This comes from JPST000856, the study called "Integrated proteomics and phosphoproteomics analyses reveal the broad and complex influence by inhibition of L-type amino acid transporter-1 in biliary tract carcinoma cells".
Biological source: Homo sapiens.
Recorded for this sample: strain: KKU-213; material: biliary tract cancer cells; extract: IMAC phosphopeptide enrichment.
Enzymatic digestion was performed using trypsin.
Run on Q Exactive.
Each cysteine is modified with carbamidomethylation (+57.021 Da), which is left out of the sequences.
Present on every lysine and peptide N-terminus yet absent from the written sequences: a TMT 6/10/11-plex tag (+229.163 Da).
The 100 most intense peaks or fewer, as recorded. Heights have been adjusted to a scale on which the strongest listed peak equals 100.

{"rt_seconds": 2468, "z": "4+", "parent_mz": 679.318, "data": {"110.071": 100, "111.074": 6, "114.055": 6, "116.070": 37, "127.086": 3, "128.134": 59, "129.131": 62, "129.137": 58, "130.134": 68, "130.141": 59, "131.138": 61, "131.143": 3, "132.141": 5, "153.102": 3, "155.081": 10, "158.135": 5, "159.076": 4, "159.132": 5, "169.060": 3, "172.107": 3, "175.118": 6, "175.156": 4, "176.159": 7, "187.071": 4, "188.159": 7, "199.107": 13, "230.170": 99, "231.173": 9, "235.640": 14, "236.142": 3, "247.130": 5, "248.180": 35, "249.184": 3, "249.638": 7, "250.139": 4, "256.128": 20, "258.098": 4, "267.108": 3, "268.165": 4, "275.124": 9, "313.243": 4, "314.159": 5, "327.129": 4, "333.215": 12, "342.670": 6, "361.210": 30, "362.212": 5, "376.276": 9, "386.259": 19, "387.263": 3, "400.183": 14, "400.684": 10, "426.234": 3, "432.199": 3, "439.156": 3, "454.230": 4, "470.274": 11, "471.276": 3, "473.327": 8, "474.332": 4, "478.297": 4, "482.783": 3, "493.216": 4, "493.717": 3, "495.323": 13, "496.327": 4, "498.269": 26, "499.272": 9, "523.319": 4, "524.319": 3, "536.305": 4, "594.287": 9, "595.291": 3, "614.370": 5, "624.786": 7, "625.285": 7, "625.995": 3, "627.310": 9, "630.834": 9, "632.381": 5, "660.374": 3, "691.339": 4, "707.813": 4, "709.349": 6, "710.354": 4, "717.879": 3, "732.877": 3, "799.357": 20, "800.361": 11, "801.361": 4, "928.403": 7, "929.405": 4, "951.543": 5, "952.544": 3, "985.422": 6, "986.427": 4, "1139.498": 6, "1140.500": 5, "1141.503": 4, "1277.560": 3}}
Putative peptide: MHEGDEGPGHHHKPGLGEGT(+79.97)P (high)
Modified residues: phosphorylation on T20; Matched intensity: 80%; Cleavages seen: 9 of 20; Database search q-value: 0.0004; Protein match: Protein S100-A9 (S100A9, P06702); Protein positions: 94-114; Taxon: Homo sapiens; Order taken from the database: P8-G9, H10-T20
Interpreted peaks: 110.07 -> immonium H, 230.17 -> cleaved tag, 130.13 -> reporter, 129.13 -> reporter, 131.14 -> reporter, 130.14 -> reporter, 128.13 -> reporter, 129.14 -> reporter, 116.07 -> y1, 361.21 -> b1, 498.27 -> b2, 799.36 -> b5, 256.13 -> y3-H3PO4, 400.18 -> b5^2+, 199.11 -> y2-H3PO4, 495.32 -> int(HK), 333.22 -> a1, 470.27 -> a2, 800.36 -> b5 isotope, 155.08 -> int(GP), 400.68 -> b5^2+ isotope, 231.17 -> cleaved tag isotope, 627.31 -> b3, 275.12 -> int(HH), 499.27 -> b2 isotope, 249.64 -> b2^2+, 928.40 -> b6, 111.07 -> immonium H isotope, 1139.50 -> b9, 985.42 -> b7, 709.35 -> y8-H3PO4, 342.67 -> b4^2+, 1140.50 -> b9 isotope, 247.13 -> int(HH-CO), 632.38 -> int(HHK), 314.16 -> b3^2+, 132.14 -> reporter isotope, 362.21 -> b1 isotope, 454.23 -> int(PGLGE), 159.08 -> int(EG-CO), 268.17 -> int(PGL), 929.41 -> b6 isotope, 250.14 -> b2^2+ isotope, 187.07 -> int(EG), 986.43 -> b7 isotope, 496.33 -> int(HK) isotope, 710.35 -> y8-H3PO4 isotope, 493.22 -> b7^2+, 801.36 -> b5 2nd isotope, 1141.50 -> b9 2nd isotope, 267.11 -> int(HE), 131.14 -> reporter, 439.16 -> int(HEGD), 169.06 -> int(EG-H2O), 493.72 -> b7^2+ isotope, 471.28 -> a2 isotope, 127.09 -> int(GP-CO)